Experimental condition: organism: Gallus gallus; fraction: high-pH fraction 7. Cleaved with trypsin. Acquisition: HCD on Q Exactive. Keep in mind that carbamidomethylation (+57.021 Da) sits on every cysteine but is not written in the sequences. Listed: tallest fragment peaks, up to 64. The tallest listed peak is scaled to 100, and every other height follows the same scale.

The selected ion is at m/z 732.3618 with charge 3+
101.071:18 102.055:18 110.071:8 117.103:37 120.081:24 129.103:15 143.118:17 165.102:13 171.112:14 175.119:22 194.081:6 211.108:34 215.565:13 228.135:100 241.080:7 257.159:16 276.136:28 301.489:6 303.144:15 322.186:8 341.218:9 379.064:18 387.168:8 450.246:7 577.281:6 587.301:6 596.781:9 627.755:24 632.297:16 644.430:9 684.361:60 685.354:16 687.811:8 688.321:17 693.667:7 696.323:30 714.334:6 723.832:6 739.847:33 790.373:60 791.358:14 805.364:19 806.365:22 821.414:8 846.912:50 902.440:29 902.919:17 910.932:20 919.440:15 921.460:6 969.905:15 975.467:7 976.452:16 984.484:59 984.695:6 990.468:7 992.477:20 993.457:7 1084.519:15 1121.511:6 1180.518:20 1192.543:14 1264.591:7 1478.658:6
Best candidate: VQFQLTSQAAEGNHPHQFR - near certain, 99%
Formula: C96H143N31O29; Monoisotopic mass: 2194.0668 Da; Precursor mass error: -1.5 ppm; Intensity explained: 60%; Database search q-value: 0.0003; From protein: Mitochondrial fission regulator 1 (MTFR1, Q9PTD5); Residues: 52-70; Organism: Gallus gallus; Measured neutral mass: 2194.064 Da; Order not fixed by the main ion series: V1-Q2, G12-N13
Assigned peaks: 101.07 (imm. Q); 102.06 (imm. E); 110.07 (imm. H); 120.08 (imm. F); 175.12 (y1); 211.11 (b2-NH3); 228.14 (b2); 276.14 (QF internal); 322.19 (y2); 450.25 (y3); 587.30 (y4); 596.78 (y10++); 632.30 (y11++); 684.36 (y5); 687.81 (y12-NH3++); 696.32 (y12++); 739.85 (y13++); 790.37 (y14++); 821.41 (y6); 846.91 (y15++); 902.44 (y16-NH3++); 910.93 (y16++); 975.47 (y8-NH3); 984.48 (y17++); 992.48 (y8); 1121.51 (y9); 1192.54 (y10)